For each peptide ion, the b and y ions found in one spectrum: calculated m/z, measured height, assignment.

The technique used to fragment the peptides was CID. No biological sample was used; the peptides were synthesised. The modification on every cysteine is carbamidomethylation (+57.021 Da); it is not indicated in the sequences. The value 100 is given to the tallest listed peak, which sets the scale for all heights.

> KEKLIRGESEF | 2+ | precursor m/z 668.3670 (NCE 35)
258.145:17 b2 / 295.129:1 y2 / 382.161:3 y3 / 384.758:2 b6^2 / 386.240:7 b3
413.269:1 b7^2 / 419.209:1 y7^2 / 477.790:10 b8^2 / 499.324:8 b4 / 511.203:1 y4
521.306:24 b9^2 / 539.798:20 y9^2 / 568.225:7 y5 / 585.828:100 b10^2 / 604.320:35 y10^2
612.408:9 b5 / 724.326:21 y6 / 768.509:14 b6 / 825.531:2 b7 / 837.410:33 y7
950.494:42 y8 / 954.573:11 b8 / 1041.605:2 b9 / 1078.589:41 y9 / 1170.648:3 b10
1207.632:25 y10

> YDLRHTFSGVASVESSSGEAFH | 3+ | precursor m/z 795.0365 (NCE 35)
252.116:1 y4^2 / 279.098:1 b2 / 303.145:4 y2 / 324.143:1 y6^2 / 343.174:1 b5^2
374.182:9 y3 / 392.182:1 b3 / 393.698:2 b6^2 / 411.175:1 y8^2 / 467.233:3 b7^2
503.225:5 y4 / 510.749:5 b8^2 / 525.230:3 y10^2 / 539.259:19 b9^2 / 548.283:3 b4
560.246:30 y5 / 568.746:2 y11^2 / 588.793:59 b10^2 / 604.265:2 y12^2 / 624.312:85 b11^2
647.278:28 y6 / 667.828:54 b12^2 / 682.310:2 y14^2 / 685.342:5 b5 / 717.362:53 b13^2
734.310:40 y7 / 781.884:83 b14^2 / 786.389:16 b6 / 799.360:1 y16^2 / 821.342:61 y8
825.400:32 b15^2 / 849.884:1 y17^2 / 868.916:28 b16^2 / 912.432:37 b17^2 / 918.413:3 y18^2
933.458:15 b7 / 940.942:9 b18^2 / 950.385:100 y9 / 996.464:4 y19^2 / 1005.464:36 b19^2
1020.490:3 b8 / 1040.982:24 b20^2 / 1049.453:24 y10 / 1077.511:4 b9 / 1110.519:1 y21^2
1114.516:31 b21^2 / 1136.485:36 y11 / 1176.580:9 b10 / 1207.523:19 y12 / 1247.617:6 b11
1306.591:1 y13 / 1334.649:2 b12 / 1363.612:2 y14 / 1433.717:8 b13 / 1450.645:2 y15
1562.760:1 b14 / 1649.792:1 b15

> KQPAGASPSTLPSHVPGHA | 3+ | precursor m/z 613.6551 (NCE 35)
213.129:1 b4^2 / 227.114:2 y2 / 257.161:4 b2 / 284.135:1 y3 / 309.161:2 y6^2
354.214:1 b3 / 369.201:1 b8^2 / 381.188:13 y4 / 401.204:10 y8^2 / 412.717:1 b9^2
425.251:1 b4 / 457.746:1 y9^2 / 463.241:1 b10^2 / 480.257:3 y5 / 482.272:1 b5
508.270:2 y10^2 / 519.783:3 b11^2 / 551.786:2 y11^2 / 553.309:2 b6 / 568.309:2 b12^2
600.312:10 y12^2 / 617.315:1 y6 / 640.341:2 b7 / 643.828:10 y13^2 / 679.347:2 y14^2
680.354:2 b14^2 / 704.347:2 y7 / 707.857:5 y15^2 / 729.889:9 b15^2 / 737.394:1 b8
743.376:2 y16^2 / 778.415:1 b16^2 / 791.902:100 y17^2 / 801.400:27 y8 / 806.926:3 b17^2
824.426:1 b9 / 855.932:9 y18^2 / 875.455:1 b18^2 / 914.484:1 y9 / 925.474:4 b10
1015.532:1 y10 / 1038.558:5 b11 / 1102.564:1 y11 / 1199.617:3 y12 / 1222.643:1 b13
1286.649:1 y13 / 1357.686:1 y14